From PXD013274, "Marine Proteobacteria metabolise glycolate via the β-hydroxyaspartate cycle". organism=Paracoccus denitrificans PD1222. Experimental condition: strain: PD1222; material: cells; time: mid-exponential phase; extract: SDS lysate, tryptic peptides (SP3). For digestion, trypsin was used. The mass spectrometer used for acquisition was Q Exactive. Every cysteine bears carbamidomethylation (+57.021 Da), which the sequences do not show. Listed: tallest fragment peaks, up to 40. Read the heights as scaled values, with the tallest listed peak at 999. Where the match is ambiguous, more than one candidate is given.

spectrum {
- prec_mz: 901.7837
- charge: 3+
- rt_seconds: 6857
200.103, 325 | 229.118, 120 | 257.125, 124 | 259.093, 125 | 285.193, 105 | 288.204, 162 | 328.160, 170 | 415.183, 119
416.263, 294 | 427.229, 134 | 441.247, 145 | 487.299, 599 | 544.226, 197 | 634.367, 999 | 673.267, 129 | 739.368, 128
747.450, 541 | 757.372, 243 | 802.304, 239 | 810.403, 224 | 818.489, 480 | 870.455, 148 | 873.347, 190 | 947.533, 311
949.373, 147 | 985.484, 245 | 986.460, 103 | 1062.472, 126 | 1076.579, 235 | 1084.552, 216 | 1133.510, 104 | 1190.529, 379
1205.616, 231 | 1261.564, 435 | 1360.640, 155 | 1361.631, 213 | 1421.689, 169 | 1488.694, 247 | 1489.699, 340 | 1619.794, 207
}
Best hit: VEAGETGLIDVPTSEEEEALFAQIR
Confidence: confident
Formula: C117H187N29O44
Precursor error: +0.2 ppm
Share of listed intensity explained: 66%
Organism: Paracoccus denitrificans
Observed mass: 2702.329 Da
Peak annotations:
m/z 200.103: int. AQ
m/z 229.118: b2+
m/z 259.093: int. EE
m/z 288.204: y2+
m/z 415.183: int. PTSE
m/z 416.263: y3+
m/z 487.299: y4+
m/z 544.226: int. PTSEE
m/z 634.367: y5+
m/z 673.267: int. PTSEEE
m/z 739.368: b8-H2O+
m/z 747.450: y6+
m/z 757.372: b8+
m/z 810.403: y14++
m/z 818.489: y7+
m/z 870.455: b9+
m/z 947.533: y8+
m/z 985.484: b10+
m/z 1076.579: y9+
m/z 1084.552: b11+
m/z 1205.616: y10+
m/z 1421.689: y12+
m/z 1619.794: y14+